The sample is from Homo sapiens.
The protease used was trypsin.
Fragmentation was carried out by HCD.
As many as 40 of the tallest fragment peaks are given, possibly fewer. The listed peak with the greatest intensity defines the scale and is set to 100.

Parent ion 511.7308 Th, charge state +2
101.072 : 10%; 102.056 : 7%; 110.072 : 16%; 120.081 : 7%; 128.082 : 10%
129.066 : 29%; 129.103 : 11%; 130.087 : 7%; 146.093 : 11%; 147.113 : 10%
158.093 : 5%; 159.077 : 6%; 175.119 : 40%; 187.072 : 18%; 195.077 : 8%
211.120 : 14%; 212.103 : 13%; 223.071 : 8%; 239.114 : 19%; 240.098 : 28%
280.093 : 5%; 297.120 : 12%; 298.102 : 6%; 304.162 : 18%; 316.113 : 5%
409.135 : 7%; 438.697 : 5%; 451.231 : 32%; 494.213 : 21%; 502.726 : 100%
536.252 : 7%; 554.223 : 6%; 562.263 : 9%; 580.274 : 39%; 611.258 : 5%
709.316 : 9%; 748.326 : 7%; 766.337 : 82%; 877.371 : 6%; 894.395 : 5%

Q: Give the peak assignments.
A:
- 175.119: y1
- 304.162: y2
- 451.231: y3
- 580.274: y4
- 709.316: y5
- 766.337: y6
- 894.395: y7
- 158.093: y1-NH3
- 562.263: y4-H2O
- 748.326: y6-H2O
- 877.371: y7-NH3
- 438.697: y7-H2O²⁺
- 239.114: b2-H2O
- 240.098: b2-NH3
- 297.120: b3-NH3
- 554.223: b5-H2O
- 101.072: a1
- 502.726: precursor-H2O²⁺
- 159.077: int. GE-CO
- 187.072: int. GE
- 298.102: int. GEE-H2O
- 316.113: int. GEE
- 102.056: imm. E
- 120.081: imm. F

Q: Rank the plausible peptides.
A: QQGEEFER
Match confidence: 0.99